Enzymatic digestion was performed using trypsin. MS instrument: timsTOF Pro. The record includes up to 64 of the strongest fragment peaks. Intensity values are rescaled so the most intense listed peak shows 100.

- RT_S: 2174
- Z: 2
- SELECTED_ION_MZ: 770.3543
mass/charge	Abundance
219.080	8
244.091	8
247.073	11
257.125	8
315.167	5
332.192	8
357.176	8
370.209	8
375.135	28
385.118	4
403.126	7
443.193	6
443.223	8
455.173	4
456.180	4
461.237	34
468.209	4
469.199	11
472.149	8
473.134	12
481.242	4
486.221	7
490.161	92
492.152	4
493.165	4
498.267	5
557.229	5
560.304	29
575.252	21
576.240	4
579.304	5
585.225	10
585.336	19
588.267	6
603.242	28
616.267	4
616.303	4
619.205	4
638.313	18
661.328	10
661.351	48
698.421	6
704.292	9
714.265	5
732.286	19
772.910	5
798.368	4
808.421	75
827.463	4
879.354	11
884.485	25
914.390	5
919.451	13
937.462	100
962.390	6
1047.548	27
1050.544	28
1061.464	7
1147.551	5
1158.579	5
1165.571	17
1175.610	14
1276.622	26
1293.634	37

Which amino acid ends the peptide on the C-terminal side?
Lysine, K.

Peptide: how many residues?
It has 13 residues.

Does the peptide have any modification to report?
No, none to report.

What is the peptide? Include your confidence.
DMQDIEFTVEQGK (prob. 99%)

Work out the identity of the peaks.
a2 at 219.080 | int. QD at 244.091 | b2 at 247.073 | y3-NH3 at 315.167 | y3 at 332.192 | int. QDI at 357.176 | b3 at 375.135 | y4-H2O at 443.223 | y4 at 461.237 | b4-H2O at 472.149 | b4-NH3 at 473.134 | int. QDIE at 486.221 | b4 at 490.161 | y5 at 560.304 | a5 at 575.252 | b5 at 603.242 | y11-H2O^2+ at 638.313 | y6 at 661.351 | a6 at 704.292 | b6 at 732.286 | y7 at 808.421 | b7 at 879.354 | y8-H2O at 919.451 | y8 at 937.462 | b8-H2O at 962.390 | y9 at 1050.544 | b9-H2O at 1061.464 | y10-H2O at 1147.551 | y10 at 1165.571 | y11 at 1293.634